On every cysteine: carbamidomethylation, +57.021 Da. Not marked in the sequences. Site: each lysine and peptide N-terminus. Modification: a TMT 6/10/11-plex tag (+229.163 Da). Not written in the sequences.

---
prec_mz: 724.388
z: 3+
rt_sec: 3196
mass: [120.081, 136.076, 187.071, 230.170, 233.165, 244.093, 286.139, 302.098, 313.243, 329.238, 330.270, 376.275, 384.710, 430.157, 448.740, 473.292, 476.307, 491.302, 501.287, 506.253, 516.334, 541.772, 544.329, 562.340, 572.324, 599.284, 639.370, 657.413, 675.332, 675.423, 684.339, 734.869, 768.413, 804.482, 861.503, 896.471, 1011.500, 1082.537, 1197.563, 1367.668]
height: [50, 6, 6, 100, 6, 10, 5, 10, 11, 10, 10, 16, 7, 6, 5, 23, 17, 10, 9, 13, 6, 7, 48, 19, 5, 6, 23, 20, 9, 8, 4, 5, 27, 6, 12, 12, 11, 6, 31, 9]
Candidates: none found

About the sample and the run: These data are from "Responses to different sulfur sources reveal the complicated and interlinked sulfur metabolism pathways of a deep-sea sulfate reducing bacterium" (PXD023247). The sample analysed here came from Oceanidesulfovibrio marinus. Recorded for this sample: run type: fraction series; strain: CS1; material: cells. The protein sample was treated with trypsin for digestion. Acquisition: HCD on Q Exactive Plus.